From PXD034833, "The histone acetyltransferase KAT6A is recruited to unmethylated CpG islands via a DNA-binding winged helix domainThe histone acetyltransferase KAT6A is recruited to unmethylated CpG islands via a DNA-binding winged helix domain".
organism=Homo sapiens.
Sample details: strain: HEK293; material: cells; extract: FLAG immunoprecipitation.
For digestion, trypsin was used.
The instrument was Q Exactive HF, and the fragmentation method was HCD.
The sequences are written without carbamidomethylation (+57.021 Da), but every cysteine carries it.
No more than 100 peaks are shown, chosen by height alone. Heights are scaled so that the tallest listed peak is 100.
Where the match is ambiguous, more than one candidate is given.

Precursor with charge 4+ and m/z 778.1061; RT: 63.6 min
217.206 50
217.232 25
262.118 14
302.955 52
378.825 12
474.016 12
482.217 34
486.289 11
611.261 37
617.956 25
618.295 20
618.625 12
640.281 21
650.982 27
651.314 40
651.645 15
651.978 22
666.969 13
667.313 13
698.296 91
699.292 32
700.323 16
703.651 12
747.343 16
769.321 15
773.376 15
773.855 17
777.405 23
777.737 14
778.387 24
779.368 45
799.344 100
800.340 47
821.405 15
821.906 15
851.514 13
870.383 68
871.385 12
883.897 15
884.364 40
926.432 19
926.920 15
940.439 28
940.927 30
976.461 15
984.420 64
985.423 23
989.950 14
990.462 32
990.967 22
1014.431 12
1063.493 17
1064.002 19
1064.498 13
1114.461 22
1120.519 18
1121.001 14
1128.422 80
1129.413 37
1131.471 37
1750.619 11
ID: [Gln->pyro-Glu]-QRGWEEDEDPERKGAIVFNATSEFCR
Assignment confidence: firm, 99%
Theoretical neutral mass: 3108.3996 Da
Share of listed intensity explained: 54%
Protein: U4/U6.U5 tri-snRNP-associated protein 1 (SART1, O43290)
Organism: Homo sapiens
Measured neutral mass: 3108.395 Da
Residues the ladder does not order: Q1-E5, E8-D9, P10-A15, F24-R26
Peak labels: 262.118 [FN internal] | 482.217 [y(3)] | 611.261 [y(4)] | 640.281 [b(5)] | 698.296 [y(5)] | 699.292 [y(5) M+1] | 747.343 [b(19)^3] | 769.321 [b(6)] | 773.855 [prec-NH3^4] | 799.344 [y(6)] | 800.340 [y(6) M+1] | 870.383 [y(7)] | 871.385 [y(7) M+1] | 883.897 [b(15)^2] | 884.364 [b(7)] | 940.439 [b(16)^2] | 984.420 [y(8)] | 985.423 [y(8) M+1] | 989.950 [b(17)^2] | 1063.493 [b(18)^2] | 1064.002 [b(18)^2 M+1] | 1064.498 [b(18)^2 M+2] | 1114.461 [y(9)-NH3] | 1120.519 [b(19)^2] | 1128.422 [b(9)] | 1131.471 [y(9)]